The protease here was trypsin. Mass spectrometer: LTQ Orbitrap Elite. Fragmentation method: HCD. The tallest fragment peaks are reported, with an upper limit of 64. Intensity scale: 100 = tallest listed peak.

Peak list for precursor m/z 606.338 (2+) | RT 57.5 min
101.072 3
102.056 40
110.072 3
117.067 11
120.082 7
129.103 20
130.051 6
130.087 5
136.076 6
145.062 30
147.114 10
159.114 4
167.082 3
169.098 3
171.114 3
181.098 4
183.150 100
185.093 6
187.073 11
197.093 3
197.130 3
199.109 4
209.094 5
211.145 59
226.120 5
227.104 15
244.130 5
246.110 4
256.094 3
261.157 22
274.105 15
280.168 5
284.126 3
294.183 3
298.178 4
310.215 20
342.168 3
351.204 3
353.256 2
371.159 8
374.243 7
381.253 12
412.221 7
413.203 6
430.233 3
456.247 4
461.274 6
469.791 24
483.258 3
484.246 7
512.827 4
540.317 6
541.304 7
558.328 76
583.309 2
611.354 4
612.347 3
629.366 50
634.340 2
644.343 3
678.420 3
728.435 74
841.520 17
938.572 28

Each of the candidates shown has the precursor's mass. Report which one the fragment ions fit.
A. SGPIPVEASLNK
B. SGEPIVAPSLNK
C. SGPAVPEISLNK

B, namely SGEPIVAPSLNK.

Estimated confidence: near certain
What each peak is: 102.056 (imm E), 117.067 (a2), 129.103 (y1-H2O), 130.087 (y1-NH3), 145.062 (b2), 147.114 (y1), 167.082 (PS-H2O internal), 169.098 (AP internal), 171.114 (VA internal), 183.150 (PI-CO internal), 185.093 (PS internal), 187.073 (GE internal), 199.109 (EP-CO internal), 209.094 (EP-H2O internal), 211.145 (PI internal), 227.104 (EP internal), 244.130 (y2-NH3), 246.110 (a3), 256.094 (b3-H2O), 261.157 (y2), 274.105 (b3), 280.168 (PSL-H2O internal), 284.126 (GEP internal), 298.178 (PSL internal), 310.215 (PIV internal), 371.159 (b4), 374.243 (y3), 381.253 (PIVA internal), 412.221 (PSLN internal), 456.247 (a5), 461.274 (y4), 469.791 (y9(2+)), 484.246 (b5), 540.317 (y5-H2O), 541.304 (y5-NH3), 558.328 (y5), 583.309 (b6), 611.354 (y6-H2O), 629.366 (y6), 728.435 (y7), 841.520 (y8), 938.572 (y9)